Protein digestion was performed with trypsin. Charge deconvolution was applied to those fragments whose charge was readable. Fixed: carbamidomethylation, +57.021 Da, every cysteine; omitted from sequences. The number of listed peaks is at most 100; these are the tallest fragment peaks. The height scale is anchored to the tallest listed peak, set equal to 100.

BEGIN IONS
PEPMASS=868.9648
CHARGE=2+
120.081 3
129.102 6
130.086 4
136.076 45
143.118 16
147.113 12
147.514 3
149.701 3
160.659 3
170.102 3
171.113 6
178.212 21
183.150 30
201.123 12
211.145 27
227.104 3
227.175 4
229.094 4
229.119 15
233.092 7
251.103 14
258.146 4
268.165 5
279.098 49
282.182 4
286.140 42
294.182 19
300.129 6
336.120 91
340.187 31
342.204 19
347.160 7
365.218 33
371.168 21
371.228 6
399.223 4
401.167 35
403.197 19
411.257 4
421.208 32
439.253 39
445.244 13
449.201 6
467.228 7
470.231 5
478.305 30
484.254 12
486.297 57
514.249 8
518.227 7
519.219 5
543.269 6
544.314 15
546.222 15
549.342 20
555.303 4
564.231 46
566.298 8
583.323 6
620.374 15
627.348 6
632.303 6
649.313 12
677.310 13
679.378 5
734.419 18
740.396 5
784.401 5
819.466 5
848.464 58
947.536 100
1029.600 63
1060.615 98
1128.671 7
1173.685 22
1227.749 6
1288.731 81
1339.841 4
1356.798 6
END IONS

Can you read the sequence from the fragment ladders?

The precursor's neutral mass is 1735.915 Da, given m/z 868.9648 and charge 2+.

y series, C-terminal residue first, counted from water plus a proton (19.018):
y1 147.113: +128.095 = K
y2 294.182: +147.069 = F
y3 365.218: +71.036 = A
y4 478.305: +113.087 = L/I
y5 549.342: +71.037 = A
y6 620.374: +71.032 = A
y7 734.419: +114.045 = N
y8 848.464: +114.045 = N
y9 947.536: +99.072 = V
y10 1060.615: +113.079 = L/I
y11 1173.685: +113.070 = L/I
y12 1288.731: +115.046 = D
Step from the final y ion to the whole peptide (MH+): 448.19 = a gap that this step does not resolve

b series, read from the N-terminus, starting from a proton (1.007):
b2 279.098: +278.091 = a gap consistent with D + Y, or F + M, or M + M(+15.99)
b3 336.120: +57.022 = G
b4 449.201: +113.081 = L/I
b5 564.231: +115.030 = D
b6 677.310: +113.079 = L/I

These steps get as far as (278.091 Da)GLDLLVNNAALAFK, leaving the gaps open. Mass does not tell L from I, so L stands for either.

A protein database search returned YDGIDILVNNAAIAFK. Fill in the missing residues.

- YD: calculated 278.090, observed 278.091
Total: 1735.914 Da calculated, 1735.915 Da from the precursor.

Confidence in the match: very strong, 99%
Fragment ions: 120.081 -> immonium F; 129.102 -> y1-18; 130.086 -> y1-17; 136.076 -> immonium Y; 143.118 -> int GI-28; 147.113 -> y1; 171.113 -> int GI; 201.123 -> int ID-28; 227.175 -> int IL; 229.094 -> int NN; 229.119 -> int ID; 251.103 -> a2; 279.098 -> b2; 286.140 -> int DGI; 294.182 -> y2; 300.129 -> int NNA; 336.120 -> b3; 342.204 -> int IDI; 365.218 -> y3; 371.168 -> int NNAA; 399.223 -> int GIDI; 401.167 -> int DGID; 421.208 -> a4; 449.201 -> b4; 478.305 -> y4; 546.222 -> b5-18; 549.342 -> y5; 564.231 -> b5; 620.374 -> y6; 677.310 -> b6; 734.419 -> y7; 848.464 -> y8; 947.536 -> y9; 1060.615 -> y10; 1173.685 -> y11; 1288.731 -> y12